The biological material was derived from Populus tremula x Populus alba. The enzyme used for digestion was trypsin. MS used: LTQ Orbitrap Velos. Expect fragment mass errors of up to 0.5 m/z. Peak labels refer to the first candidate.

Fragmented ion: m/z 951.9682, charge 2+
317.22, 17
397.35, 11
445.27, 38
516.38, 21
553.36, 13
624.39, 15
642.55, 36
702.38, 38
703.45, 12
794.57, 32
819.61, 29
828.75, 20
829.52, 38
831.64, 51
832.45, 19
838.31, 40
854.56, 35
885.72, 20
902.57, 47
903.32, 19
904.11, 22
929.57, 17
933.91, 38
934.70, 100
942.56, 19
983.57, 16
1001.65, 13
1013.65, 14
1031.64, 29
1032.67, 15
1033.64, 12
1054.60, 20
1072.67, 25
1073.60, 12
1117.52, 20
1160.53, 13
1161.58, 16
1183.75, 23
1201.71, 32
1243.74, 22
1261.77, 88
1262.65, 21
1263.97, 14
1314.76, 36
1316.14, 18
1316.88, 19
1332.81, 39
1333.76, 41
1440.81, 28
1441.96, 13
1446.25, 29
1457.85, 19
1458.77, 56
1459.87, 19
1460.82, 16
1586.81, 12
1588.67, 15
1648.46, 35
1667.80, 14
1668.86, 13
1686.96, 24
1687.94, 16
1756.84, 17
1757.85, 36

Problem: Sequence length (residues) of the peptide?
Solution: 19 residues.

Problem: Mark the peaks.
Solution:
| m/z | ion |
|---|---|
| 317.22 | y3 |
| 445.27 | y4 |
| 516.38 | y5 or y10^2+ |
| 553.36 | b6-18 |
| 624.39 | b7-18 |
| 642.55 | b7 |
| 702.38 | y7 |
| 703.45 | y7 M+1 |
| 831.64 | y8 |
| 832.45 | y8 M+1 |
| 838.31 | y17^2+ |
| 854.56 | b9-18 |
| 902.57 | y9 |
| 983.57 | b10-18 |
| 1001.65 | b10 |
| 1013.65 | y10-18 |
| 1031.64 | y10 |
| 1032.67 | y10 M+1 |
| 1054.60 | b11-18 |
| 1072.67 | b11 |
| 1073.60 | b11 M+1 |
| 1160.53 | y11 |
| 1183.75 | b12-18 |
| 1201.71 | b12 |
| 1243.74 | y12-18 |
| 1261.77 | y12 |
| 1262.65 | y12 M+1 |
| 1332.81 | y13 |
| 1440.81 | b15-18 |
| 1441.96 | b15-18 M+1 |
| 1458.77 | b15 |
| 1459.87 | b15 M+1 |
| 1586.81 | b16 |
| 1756.84 | b18 |

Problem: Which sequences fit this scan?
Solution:
#1 DIAGTLATEEAEDAAQVAK (99%)

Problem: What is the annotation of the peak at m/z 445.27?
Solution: The ion at m/z 445.27 is y4, corresponding to the last 4 residues (QVAK), charge 1+.

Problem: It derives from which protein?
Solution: Uncharacterized protein (D5086_014504, A0ACC4C0L0), residues 991 to 1009 (shared; other genes: 1).

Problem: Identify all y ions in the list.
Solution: y3, y4, y7, y8, y9, y10, y11, y12, y13 and y17.